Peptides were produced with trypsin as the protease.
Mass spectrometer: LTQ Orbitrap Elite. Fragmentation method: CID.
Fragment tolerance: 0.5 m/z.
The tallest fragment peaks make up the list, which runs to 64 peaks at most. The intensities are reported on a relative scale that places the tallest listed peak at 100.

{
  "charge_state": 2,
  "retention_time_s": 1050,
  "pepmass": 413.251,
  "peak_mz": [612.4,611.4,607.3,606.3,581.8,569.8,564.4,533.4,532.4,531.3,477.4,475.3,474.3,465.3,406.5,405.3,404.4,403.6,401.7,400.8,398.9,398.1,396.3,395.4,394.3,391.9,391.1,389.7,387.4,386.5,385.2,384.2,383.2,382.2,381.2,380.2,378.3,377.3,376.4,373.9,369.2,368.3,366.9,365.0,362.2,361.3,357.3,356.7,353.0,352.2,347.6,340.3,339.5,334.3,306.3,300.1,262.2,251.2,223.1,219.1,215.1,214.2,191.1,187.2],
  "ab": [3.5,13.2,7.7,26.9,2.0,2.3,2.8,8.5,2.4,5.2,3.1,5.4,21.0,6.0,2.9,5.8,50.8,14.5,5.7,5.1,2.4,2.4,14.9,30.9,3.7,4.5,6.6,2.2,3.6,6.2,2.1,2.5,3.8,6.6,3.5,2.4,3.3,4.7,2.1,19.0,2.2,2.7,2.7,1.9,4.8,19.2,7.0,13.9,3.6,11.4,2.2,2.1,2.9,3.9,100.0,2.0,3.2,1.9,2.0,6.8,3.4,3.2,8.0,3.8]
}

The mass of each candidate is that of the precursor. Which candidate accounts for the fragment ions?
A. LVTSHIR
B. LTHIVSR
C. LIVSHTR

Option B, LTHIVSR.

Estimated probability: 0.98
Fragment assignments:
187.2 a2
215.1 b2
262.2 y2
306.3 y5++
334.3 b3-H2O
352.2 b3
353.0 b3 isotope
356.7 y6++
361.3 y3
362.2 y3 isotope
404.4 prec-H2O++
465.3 b4
474.3 y4
475.3 y4 isotope
564.4 b5
611.4 y5
612.4 y5 isotope